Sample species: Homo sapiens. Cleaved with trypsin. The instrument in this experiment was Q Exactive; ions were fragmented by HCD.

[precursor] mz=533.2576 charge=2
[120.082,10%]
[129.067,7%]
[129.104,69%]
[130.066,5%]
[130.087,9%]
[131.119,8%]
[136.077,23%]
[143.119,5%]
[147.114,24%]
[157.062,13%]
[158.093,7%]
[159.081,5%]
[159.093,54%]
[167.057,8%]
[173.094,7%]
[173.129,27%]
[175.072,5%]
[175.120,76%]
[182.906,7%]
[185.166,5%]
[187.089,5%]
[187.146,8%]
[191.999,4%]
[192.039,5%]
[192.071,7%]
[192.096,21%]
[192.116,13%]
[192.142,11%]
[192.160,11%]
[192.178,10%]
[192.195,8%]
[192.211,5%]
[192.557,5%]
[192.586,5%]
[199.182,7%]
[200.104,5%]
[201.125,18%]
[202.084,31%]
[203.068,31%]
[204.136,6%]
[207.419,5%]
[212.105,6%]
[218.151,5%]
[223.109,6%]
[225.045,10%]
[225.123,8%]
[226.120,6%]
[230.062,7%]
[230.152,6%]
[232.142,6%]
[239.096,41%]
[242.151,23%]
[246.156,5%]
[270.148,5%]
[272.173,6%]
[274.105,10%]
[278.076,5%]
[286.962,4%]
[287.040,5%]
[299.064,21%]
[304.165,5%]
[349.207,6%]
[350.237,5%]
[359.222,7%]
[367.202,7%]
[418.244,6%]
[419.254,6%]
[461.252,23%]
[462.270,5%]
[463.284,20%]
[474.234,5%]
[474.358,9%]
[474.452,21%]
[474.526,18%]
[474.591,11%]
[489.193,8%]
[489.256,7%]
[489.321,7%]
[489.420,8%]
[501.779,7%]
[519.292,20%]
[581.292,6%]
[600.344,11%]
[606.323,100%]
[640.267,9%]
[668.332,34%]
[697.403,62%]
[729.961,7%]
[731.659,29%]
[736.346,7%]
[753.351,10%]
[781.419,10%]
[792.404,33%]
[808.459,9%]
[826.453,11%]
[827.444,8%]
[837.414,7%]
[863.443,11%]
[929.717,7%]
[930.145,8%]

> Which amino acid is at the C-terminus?
Arginine (R).

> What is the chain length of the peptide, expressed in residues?
It contains 10 residues.

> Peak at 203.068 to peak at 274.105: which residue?
With a residue mass of 71.037, alanine (A) matches the gap of 71.037.

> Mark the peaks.
y1-NH3+ (158.093) | imm. W (159.093) | a2+ (175.072) | y1+ (175.120) | b2+ (203.068) | y2+ (246.156) | b3+ (274.105) | y4+ (418.244) | y5+ (519.292) | y6+ (606.323) | y7+ (792.404) | y8+ (863.443)

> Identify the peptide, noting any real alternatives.
  SDAWSTTAAR [confident]

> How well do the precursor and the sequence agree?
The m/z calculates to 533.2516, so the error is +11.2 ppm.